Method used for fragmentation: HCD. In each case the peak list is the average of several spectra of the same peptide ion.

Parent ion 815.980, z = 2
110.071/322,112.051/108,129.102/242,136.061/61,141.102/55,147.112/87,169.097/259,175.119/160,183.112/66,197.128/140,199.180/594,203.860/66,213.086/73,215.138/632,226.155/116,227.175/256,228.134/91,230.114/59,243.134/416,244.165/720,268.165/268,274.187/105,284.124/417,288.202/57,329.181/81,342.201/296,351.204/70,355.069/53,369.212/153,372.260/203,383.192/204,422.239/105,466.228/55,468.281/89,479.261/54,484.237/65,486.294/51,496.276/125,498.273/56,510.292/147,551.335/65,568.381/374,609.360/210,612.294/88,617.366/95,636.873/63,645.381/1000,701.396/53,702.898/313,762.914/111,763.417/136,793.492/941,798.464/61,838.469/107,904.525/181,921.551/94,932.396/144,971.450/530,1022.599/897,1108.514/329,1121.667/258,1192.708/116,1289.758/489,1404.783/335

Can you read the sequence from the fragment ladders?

The precursor's neutral mass is 1629.945 Da, given m/z 815.980 and charge 2+.

y ladder, starting at 19.018 for water plus a proton, read from the C-terminus:
y1 147.112: +128.094 = K
y2 244.165: +97.053 = P
y3 372.260: +128.095 = K
y5 568.381: +196.121 = possibly P + V
y7 793.492: +225.111 = possibly P + Q
y8 921.551: +128.059 = Q
y9 1022.599: +101.048 = T
y10 1121.667: +99.068 = V
y11 1192.708: +71.041 = A
y12 1289.758: +97.050 = P
y13 1404.783: +115.025 = D
Delta mass, final y ion to intact peptide (MH+): 226.17 = possibly L/I + L/I

b series, N-terminal residue first, counted from a proton (1.007):
b2 227.175: +226.168 = possibly L/I + L/I
b3 342.201: +115.026 = D
b5 510.292: +168.091 = possibly A + P
b6 609.360: +99.068 = V
b8 838.469: +229.109 = possibly Q + T

Putting the steps together: [gap 226.168]DPAVTQ[gap 225.111][gap 196.121]KPK. This is not a full sequence.

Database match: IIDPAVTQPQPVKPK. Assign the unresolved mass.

II accounts for the 226.168 gap (calc. 226.168).
PQ accounts for the 225.111 gap (calc. 225.111).
PV accounts for the 196.121 gap (calc. 196.121).
Its calculated mass is 1629.945 Da, and the precursor gives 1629.945.

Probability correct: 0.99
Ions assigned: 129.102 is y1-H2O, 141.102 is PA-CO internal, 147.112 is y1, 169.097 is PA internal, 197.128 is PV internal, 199.180 is a2, 213.086 is DP internal, 226.155 is y2-H2O, 227.175 is b2, 230.114 is TQ internal, 244.165 is y2, 268.165 is PAV internal, 284.124 is DPA internal, 329.181 is VTQ internal, 342.201 is b3, 369.212 is PAVT internal, 372.260 is y3, 383.192 is DPAV internal, 422.239 is PQPV internal, 510.292 is b5, 568.381 is y5, 609.360 is b6, 636.873 is y12-NH3^2+, 645.381 is y12^2+, 702.898 is y13^2+, 793.492 is y7, 838.469 is b8, 904.525 is y8-NH3, 921.551 is y8, 1022.599 is y9, 1121.667 is y10, 1192.708 is y11, 1289.758 is y12, 1404.783 is y13